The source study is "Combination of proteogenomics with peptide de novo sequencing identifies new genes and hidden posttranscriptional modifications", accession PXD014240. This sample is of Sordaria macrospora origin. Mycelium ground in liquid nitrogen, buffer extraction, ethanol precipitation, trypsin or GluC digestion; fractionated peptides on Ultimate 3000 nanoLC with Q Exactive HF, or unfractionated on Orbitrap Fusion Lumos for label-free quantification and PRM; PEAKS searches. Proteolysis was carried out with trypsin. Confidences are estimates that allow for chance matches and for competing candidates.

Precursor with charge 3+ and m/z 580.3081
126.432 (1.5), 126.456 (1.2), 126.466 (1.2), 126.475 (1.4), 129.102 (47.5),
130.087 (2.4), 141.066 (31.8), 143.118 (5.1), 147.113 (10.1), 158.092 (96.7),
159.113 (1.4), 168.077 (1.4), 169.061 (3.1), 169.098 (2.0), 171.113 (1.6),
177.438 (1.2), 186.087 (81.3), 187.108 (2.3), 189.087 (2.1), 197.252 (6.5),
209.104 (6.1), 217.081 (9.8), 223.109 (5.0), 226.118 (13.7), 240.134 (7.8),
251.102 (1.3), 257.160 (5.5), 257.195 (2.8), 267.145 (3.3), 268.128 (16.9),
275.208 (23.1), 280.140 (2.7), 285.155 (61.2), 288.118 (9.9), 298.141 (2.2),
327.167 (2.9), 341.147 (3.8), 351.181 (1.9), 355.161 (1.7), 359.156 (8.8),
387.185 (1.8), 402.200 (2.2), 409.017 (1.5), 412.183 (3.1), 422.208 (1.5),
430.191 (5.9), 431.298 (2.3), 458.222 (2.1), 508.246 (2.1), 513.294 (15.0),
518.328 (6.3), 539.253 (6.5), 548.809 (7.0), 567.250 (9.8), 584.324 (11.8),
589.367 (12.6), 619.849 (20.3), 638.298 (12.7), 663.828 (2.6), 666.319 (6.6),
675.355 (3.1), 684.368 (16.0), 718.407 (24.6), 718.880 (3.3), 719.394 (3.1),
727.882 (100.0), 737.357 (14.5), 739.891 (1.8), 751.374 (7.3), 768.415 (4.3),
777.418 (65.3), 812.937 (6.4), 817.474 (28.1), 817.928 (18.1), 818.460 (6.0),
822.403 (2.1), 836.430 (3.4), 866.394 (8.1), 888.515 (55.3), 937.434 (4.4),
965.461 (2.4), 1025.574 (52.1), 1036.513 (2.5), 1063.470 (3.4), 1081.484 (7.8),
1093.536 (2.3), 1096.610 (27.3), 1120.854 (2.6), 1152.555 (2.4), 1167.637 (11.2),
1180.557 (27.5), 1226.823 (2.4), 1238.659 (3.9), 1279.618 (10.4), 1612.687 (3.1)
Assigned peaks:
- y1+ +K, 147.113
- y2+ +K, 275.208
- y4+ +GV, 431.298
- y5+ +S, 518.328
- y6+ +A, 589.367
- y7+ +E, 718.407
- y8+ +V, 817.474
- y9+ +A, 888.515
- y10+ +H, 1025.574
- y10++, 513.294
- y11+ +A, 1096.610
- y11++, 548.809
- y12++ +A, 584.324
- y13++ +A, 619.849
- y14++ +E, 684.368
- y15++ +S, 727.882
- y16++ +V, 777.418
- y17++ +A, 812.937
- b2+ +NA, 186.087
- b3+ +V, 285.155
- y1-H2O+, 129.102
- y1-NH3+, 130.087
- y2-H2O+, 257.195
- y15-H2O++, 718.880
- y16-H2O++, 768.415
- b2-H2O+, 168.077
- b2-NH3+, 169.061
- b3-H2O+, 267.145
- b3-NH3+, 268.128
- b4-NH3+, 355.161
- a2+, 158.092
- a3+, 257.160
- int AV-CO, 143.118
- int VS-CO, 159.113
- int VS-H2O, 169.098
- int AV, 171.113
- int VS, 187.108
- int SE-CO, 189.087
- int AH, 209.104
- int SE, 217.081
- int AAH, 280.140
- int SEA, 288.118
- int SEAA, 359.156
- int AVSE, 387.185
Possible sequences:
  NAVSEAAAHAVEASGVKK: 0.99
Modifications: none | Chemical formula: C73H123N23O26 | Precursor error: +0.9 ppm | Matched intensity: 75% | Residues whose order the peaks leave open: G15-V16